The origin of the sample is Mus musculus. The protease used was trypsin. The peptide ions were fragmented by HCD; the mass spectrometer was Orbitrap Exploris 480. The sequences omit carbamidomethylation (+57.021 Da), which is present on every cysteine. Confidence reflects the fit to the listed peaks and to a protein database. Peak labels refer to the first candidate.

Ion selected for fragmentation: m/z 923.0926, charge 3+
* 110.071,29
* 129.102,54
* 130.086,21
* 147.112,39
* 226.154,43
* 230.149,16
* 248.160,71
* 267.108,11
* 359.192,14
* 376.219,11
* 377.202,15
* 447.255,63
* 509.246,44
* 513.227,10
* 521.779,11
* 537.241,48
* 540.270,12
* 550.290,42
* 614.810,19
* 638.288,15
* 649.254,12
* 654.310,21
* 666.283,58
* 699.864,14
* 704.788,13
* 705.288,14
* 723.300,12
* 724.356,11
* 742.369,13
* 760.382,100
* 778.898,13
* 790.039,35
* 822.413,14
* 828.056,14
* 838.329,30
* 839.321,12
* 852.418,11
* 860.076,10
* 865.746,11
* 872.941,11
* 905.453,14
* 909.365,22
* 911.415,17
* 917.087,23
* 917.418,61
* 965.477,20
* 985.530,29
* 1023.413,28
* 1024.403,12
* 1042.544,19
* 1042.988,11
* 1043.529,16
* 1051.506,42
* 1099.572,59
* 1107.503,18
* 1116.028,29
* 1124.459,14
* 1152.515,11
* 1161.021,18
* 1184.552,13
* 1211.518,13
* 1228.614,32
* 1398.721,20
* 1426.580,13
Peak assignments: {"147.112": "y1", "248.160": "y2", "376.219": "y3", "447.255": "y4", "760.382": "y7", "985.530": "y9", "1042.544": "y10", "521.779": "y10++", "1099.572": "y11", "550.290": "y11++", "1228.614": "y12", "614.810": "y12++", "1398.721": "y14", "699.864": "y14++", "778.898": "y16++", "822.413": "y17++", "872.941": "y18++", "965.477": "y20++", "1051.506": "y22++", "1116.028": "y23++", "1184.552": "y24++", "828.056": "y25+++", "865.746": "y26+++", "537.241": "b5", "666.283": "b6", "723.300": "b7", "838.329": "b8", "909.365": "b9", "1023.413": "b10", "1124.459": "b11", "1426.580": "b15", "1161.021": "b24++", "129.102": "y1-H2O", "130.086": "y1-NH3", "230.149": "y2-H2O", "359.192": "y3-NH3", "742.369": "y7-H2O", "1042.988": "y22-NH3++", "1107.503": "y23-NH3++", "649.254": "b6-NH3", "705.288": "b7-H2O", "704.788": "b15-H2O++", "509.246": "a5", "638.288": "a6", "917.087": "precursor-H2O+++", "917.418": "precursor-NH3+++", "226.154": "int PK", "267.108": "int HE", "513.227": "int PTDAQ", "110.071": "H immonium"}
Candidates, best first:
#1 GDLNHEGDANTSGTGLEGGPKPTDAQTK	confident
Chemical formula: C112H179N35O47
Monoisotopic mass: 2766.2693 Da
Error: -4.8 ppm
Bond coverage: 22 of 27
Measured neutral mass: 2766.256 Da
Residues the ladder does not order: G1-D2, G13-T14, P20-K21, P22-D24